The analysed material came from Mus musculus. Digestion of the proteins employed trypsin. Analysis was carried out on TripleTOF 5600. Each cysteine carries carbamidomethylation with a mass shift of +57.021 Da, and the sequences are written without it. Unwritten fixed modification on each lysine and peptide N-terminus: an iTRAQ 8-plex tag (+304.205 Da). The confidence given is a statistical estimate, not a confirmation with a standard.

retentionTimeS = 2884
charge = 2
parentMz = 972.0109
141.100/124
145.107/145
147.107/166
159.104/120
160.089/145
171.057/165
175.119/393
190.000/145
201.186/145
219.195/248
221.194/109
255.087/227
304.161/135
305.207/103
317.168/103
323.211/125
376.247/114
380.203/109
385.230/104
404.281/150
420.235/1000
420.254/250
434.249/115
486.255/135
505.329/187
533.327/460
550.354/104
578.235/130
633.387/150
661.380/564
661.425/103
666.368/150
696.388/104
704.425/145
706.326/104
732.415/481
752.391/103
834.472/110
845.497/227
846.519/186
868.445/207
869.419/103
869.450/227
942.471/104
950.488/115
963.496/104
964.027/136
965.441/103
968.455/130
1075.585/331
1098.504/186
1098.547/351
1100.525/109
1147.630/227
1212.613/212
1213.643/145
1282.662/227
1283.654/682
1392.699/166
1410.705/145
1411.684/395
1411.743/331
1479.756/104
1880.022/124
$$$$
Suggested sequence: DLQALTEAMYTNLR
Posterior probability: 0.99
Mods: only the fixed ones
Error: -3.3 ppm
Matched intensity: 42%
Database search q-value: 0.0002
Source protein: Prostacyclin synthase (Ptgis, O35074)
Residues: 133-146
Observed mass: 1942.007 Da
Peak identities:
y1 175.119
y5 666.368
y7 868.445
y9 1098.504
y11 1282.662
y12 1410.705
b1 420.235
b2 533.327
b3 661.380
b4 732.415
b5 845.497
b7 1075.585
y12-18 1392.699
a2 505.329
a3 633.387
a4 704.425
prec-17^2 963.496
y7 M+1 869.450